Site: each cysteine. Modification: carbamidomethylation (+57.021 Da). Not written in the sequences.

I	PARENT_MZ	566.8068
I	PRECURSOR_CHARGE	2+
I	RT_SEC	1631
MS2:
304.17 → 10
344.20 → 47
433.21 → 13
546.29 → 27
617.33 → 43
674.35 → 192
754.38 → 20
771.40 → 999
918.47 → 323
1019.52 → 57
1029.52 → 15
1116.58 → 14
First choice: LTFPGAIEER (0.99)
Modifications: none
Elemental formula: C51H81N13O16
Calculated monoisotopic mass: 1131.5924 Da
Error: +5.8 ppm
Backbone bonds with an ion: 8 of 9
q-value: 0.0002
Precursor neutral mass: 1131.599 Da
Ion assignments: 304.17 (y2), 433.21 (y3), 546.29 (y4), 617.33 (y5), 674.35 (y6), 771.40 (y7), 918.47 (y8), 1019.52 (y9), 754.38 (y7-NH3), 344.20 (b3-H2O)

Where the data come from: This one is from Phytophthora nicotianae. Recorded for this sample: material: zoospore flagella membrane fraction; time: zoospore stage; medium: V8 liquid medium, then 2% water agar for 7 days, zoospores released in water; extract: membrane-enriched (Mem-PER), SDS-PAGE gel band in-gel tryptic digest. The peptides come from proteins digested with trypsin. Instrument of acquisition: timsTOF Pro.